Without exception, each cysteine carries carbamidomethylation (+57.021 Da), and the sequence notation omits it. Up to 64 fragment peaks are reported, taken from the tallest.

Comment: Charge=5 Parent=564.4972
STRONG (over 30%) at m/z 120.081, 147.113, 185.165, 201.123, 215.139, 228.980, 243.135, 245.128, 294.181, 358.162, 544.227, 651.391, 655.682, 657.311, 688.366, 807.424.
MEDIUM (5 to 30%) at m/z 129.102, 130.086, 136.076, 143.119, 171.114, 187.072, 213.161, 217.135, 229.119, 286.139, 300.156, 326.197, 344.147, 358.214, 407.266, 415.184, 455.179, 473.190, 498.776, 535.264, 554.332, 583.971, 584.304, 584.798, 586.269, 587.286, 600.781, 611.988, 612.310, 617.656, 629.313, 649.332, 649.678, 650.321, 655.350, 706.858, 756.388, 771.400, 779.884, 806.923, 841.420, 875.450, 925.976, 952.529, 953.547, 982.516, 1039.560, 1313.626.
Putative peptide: LEDLDAVVLTHAHLDHSGMIPFLFK
Probability: 99%
Precursor mass error: -1.0 ppm | Backbone bonds with an ion: 17 of 24 | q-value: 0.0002 | Order not fixed by the main ion series: L1-E2, L4-D5, H13-H16, G18-I20
Ion assignments:
* 651.391 = y5
* 294.181 = y2
* 215.139 = a2
* 358.162 = b3
* 688.366 = y18+++
* 657.311 = b6
* 147.113 = y1
* 120.081 = imm(F)
* 655.682 = y17+++ isotope
* 243.135 = b2
* 245.128 = internal PF
* 201.123 = internal DL-CO
* 185.165 = internal VL-CO
* 807.424 = y14++ isotope
* 129.102 = y1-H2O
* 326.197 = y5++
* 586.269 = b5
* 358.214 = internal IPF
* 617.656 = y16+++
* 217.135 = internal PF-CO
* 130.086 = y1-NH3
* 407.266 = y3
* 806.923 = y14++
* 229.119 = internal DL
* 925.976 = y16++
* 554.332 = y4
* 655.350 = y17+++
* 1039.560 = y9
* 300.156 = internal LDA
* 584.304 = y15+++ isotope
* 213.161 = internal VL
* 143.119 = internal AV-CO
* 286.139 = internal DAV
* 415.184 = internal DLDA
* 952.529 = y8
* 344.147 = internal DLD
* 875.450 = y15++
* 756.388 = b7
* 583.971 = y15+++
* 771.400 = y13++
* 982.516 = y17++
* 171.114 = internal AV
* 629.313 = a6
* 187.072 = internal DA
* 473.190 = internal EDLD

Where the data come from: The sample: organism: Metallosphaera javensis; material: whole cells; treatment: none (host monoculture). Proteolytic enzyme: trypsin. These are HCD spectra acquired on Orbitrap Exploris 480.